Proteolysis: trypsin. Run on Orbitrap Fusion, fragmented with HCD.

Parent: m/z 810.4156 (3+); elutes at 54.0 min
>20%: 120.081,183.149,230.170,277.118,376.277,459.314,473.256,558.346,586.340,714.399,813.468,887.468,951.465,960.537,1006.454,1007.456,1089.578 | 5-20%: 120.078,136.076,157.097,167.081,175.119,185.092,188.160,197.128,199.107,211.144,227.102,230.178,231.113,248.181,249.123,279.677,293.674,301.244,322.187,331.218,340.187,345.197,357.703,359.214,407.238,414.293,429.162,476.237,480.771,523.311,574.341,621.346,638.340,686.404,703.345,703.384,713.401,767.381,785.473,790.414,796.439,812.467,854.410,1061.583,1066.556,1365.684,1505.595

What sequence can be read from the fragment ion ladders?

In neutral form, the 3+ precursor at m/z 810.4156 has a mass of 2428.225 Da.

y series, read from the C-terminus, beginning at water plus a proton (19.018):
y1 376.277: +357.259 = K(+229.16)
y2 523.311: +147.034 = M(+15.99)
y3 638.340: +115.029 = D
y4 767.381: +129.041 = E
y5 854.410: +87.029 = S
y6 951.465: +97.055 = P
From the end of the y ladder to the whole peptide (MH+): 1477.77 = a gap (residues unknown)

The b ladder begins at 1.007 (a proton) and is read from the N-terminus:
b1 359.214: +358.207 = E with the terminal +229.16
b2 473.256: +114.042 = N
b3 586.340: +113.084 = L/I
b4 714.399: +128.059 = Q
b5 813.468: +99.069 = V
b6 960.537: +147.069 = F
b7 1089.578: +129.041 = E
b9 1365.684: +276.106 = a gap that could be E + F

b 1365.684 plus y 951.465 differs from the neutral mass plus two protons by 113.09 = L/I

What the steps support is [TMT6plex]-ENLQVFE(276.106 Da)LPSEDM[Oxidation]K[TMT6plex]; they leave the rest open. Any L could be I.

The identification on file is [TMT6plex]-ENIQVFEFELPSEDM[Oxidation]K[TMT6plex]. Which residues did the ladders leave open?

The gap of 276.106 is FE, calculated 276.111.
Calculated mass 2428.224 Da; observed 2428.225 Da.

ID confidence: 99%
Annotation: {"120.081": "imm F", "157.097": "internal PS-CO", "167.081": "internal PS-H2O", "183.149": "internal LP-CO", "185.092": "internal PS", "211.144": "internal LP", "230.170": "tag ion", "249.123": "internal FE-CO", "277.118": "internal FE", "331.218": "a1", "340.187": "internal ELP", "359.214": "b1", "376.277": "y1", "429.162": "internal PSED", "459.314": "y2-CH4SO", "473.256": "b2", "476.237": "y6(2+)", "523.311": "y2", "558.346": "a3", "574.341": "y3-CH4SO", "586.340": "b3", "638.340": "y3", "686.404": "a4", "703.384": "y4-CH4SO", "714.399": "b4", "767.381": "y4", "785.473": "a5", "790.414": "y5-CH4SO", "796.439": "b5-NH3", "813.468": "b5", "854.410": "y5", "887.468": "y6-CH4SO", "951.465": "y6", "960.537": "b6", "1061.583": "a7", "1089.578": "b7", "1365.684": "b9"}